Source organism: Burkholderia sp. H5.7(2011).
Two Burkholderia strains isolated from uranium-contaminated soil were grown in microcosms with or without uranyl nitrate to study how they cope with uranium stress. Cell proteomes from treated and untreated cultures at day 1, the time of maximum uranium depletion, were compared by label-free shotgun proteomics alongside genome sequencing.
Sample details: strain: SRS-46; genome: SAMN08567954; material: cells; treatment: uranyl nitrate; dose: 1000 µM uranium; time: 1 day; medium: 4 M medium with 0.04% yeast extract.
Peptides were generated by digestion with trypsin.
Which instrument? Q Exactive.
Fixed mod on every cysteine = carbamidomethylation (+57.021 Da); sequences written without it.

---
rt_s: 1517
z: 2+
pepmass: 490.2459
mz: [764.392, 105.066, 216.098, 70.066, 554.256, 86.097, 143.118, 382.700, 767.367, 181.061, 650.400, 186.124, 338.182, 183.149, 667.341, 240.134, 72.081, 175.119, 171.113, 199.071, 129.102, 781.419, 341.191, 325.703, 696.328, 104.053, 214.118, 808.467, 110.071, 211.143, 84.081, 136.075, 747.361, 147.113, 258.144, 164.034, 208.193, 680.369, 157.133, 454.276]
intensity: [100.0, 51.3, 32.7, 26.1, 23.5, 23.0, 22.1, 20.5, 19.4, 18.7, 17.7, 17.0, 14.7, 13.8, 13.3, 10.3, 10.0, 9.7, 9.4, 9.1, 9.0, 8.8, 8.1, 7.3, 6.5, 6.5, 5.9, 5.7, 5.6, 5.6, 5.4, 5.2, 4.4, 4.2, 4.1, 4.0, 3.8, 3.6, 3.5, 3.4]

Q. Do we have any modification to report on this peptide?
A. None to report.

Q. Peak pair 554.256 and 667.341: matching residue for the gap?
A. A gap of 113.085 fits leucine or isoleucine (L/I), residue mass 113.084.

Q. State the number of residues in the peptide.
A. 8 amino acid residues.

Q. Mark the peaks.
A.
m/z 175.119: y1
m/z 338.182: y2
m/z 554.256: y4
m/z 667.341: y5
m/z 764.392: y6
m/z 382.700: y6^2
m/z 216.098: b2
m/z 747.361: y6-NH3
m/z 199.071: b2-NH3
m/z 183.149: internal PL-CO
m/z 211.143: internal PL
m/z 70.066: imm P
m/z 86.097: imm L/I
m/z 136.075: imm Y

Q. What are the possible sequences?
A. SQPLSEYR
Match probability: 99%